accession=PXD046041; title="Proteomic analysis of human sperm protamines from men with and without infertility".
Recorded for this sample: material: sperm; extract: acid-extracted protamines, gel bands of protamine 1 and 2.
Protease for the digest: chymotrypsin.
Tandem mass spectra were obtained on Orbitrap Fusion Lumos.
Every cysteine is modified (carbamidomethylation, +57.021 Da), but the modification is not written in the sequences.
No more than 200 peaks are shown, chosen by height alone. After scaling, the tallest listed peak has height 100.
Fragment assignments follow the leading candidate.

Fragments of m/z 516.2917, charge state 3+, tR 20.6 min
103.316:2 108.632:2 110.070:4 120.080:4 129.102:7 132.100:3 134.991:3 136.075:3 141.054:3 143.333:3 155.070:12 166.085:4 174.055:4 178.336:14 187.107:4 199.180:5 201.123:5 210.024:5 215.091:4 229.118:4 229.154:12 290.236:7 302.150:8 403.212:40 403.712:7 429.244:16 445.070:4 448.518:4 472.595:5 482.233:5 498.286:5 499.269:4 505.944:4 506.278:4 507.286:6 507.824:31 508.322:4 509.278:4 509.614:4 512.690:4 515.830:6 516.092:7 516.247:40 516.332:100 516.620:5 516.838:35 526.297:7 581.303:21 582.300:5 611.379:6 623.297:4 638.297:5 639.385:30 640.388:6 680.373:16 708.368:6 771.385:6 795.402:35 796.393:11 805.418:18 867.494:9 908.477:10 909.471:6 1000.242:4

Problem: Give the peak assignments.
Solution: 482.233: y4, 581.303: y5, 680.373: y6, 795.402: y7, 908.477: y8, 429.244: b5, 526.297: b6, 639.385: b7, 867.494: b9, 611.379: b12^2, 509.278: b6-NH3, 136.075: imm(Y), 640.388: b7 M+1

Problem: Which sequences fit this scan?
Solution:
#1 KTGAAPIIDVVRSGY, probability 99%

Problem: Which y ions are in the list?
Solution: y4, y5, y6, y7 and y8.